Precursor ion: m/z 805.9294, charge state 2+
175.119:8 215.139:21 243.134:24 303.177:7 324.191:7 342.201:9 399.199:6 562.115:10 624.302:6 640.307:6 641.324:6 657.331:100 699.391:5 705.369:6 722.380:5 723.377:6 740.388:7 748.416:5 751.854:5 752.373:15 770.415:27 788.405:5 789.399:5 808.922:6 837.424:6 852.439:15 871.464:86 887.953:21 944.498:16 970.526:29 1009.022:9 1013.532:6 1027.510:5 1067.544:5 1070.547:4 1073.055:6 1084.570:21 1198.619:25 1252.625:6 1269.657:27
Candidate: ELVANNVTLPAGEQR
Estimated probability: 99%
Modified residues: none
Calculated mass: 1609.8424 Da
Cleavages seen: 10 of 14
Source protein: Lamina-associated polypeptide 2, isoform alpha (TMPO, P42166)
Position in protein: 19-33
Organism: Homo sapiens
Precursor neutral mass: 1609.844 Da
Residues the ladder does not order: E1-L2, P10-E13
Labelled peaks:
ion	m/z
y6+	657.331
y8+	871.464
y9+	970.526
y12+	1269.657
y7+	770.415
y11+	1198.619
b2+	243.134
y10+	1084.570
a2+	215.139
b3+	342.201
y1+	175.119
b3-H2O+	324.191
y2+	303.177
b7+	740.388
b6+	641.324
VANN internal	399.199
y12-NH3+	1252.625
b6-NH3+	624.302
y6-NH3+	640.307
b7-H2O+	722.380
y10-NH3+	1067.544

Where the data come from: Sample organism: Homo sapiens. Conditions of this sample: strain: NB4; material: cells; medium: RPMI-1640; method: label-free nanoLC-MS/MS, Q Exactive, Top10 HCD. The fragments were produced by HCD.